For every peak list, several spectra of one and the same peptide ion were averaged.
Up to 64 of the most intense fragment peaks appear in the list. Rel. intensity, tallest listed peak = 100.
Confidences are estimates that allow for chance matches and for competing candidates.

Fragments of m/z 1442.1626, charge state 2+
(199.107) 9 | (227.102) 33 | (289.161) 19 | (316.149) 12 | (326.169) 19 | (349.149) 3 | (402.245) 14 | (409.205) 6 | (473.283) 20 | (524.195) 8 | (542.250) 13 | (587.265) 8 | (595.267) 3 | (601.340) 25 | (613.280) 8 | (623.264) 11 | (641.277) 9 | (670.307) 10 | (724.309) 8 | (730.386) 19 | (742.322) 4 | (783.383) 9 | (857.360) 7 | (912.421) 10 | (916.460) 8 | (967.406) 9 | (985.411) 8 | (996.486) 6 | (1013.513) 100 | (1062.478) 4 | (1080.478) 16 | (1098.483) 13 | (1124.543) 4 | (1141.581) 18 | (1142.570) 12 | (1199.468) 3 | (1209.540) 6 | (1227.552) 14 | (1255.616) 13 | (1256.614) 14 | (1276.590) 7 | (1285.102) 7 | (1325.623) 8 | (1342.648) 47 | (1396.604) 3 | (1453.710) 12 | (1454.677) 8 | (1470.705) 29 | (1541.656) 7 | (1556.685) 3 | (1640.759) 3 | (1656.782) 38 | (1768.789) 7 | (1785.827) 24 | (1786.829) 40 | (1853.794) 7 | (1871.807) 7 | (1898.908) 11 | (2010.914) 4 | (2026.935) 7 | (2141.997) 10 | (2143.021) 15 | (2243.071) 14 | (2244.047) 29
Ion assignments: y2 (289.16), y3 (402.25), y4 (473.28), y5 (601.34), y6 (730.39), y7 (916.46), y8 (1013.51), y9 (1141.58), y10 (1255.62), y11 (1342.65), y12 (1470.71), y13 (1656.78), y14 (1785.83), y15 (1898.91), y17 (2142.00), b6 (641.28), b7 (742.32), b8 (857.36), b9 (985.41), b10 (1098.48), b13 (1541.66), y8-NH3 (996.49), y9-NH3 (1124.54), y11-NH3 (1325.62), y14-NH3 (1768.79), b5-H2O (524.20), b6-H2O (623.26), b7-H2O (724.31), b9-H2O (967.41), b10-H2O (1080.48), b16-NH3 (1853.79), a6 (613.28), EP-CO internal (199.11), EP internal (227.10), VTD internal (316.15), PEV internal (326.17), PEVTD internal (542.25), PEVTDQ internal (670.31), y9 13C (1142.57), y10 13C (1256.61), y14 13C (1786.83), y17 13C (2143.02)
Possible identities: {"EGEPEVTDQLEWQSNQPWEQALNR": "very strong, 99%"}
Formula: C124H183N35O45
Taxon: Mus musculus
Order not shown by the fragments: E1-V6, N23-R24

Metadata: organism=Mus musculus. Tandem mass spectra were obtained by HCD.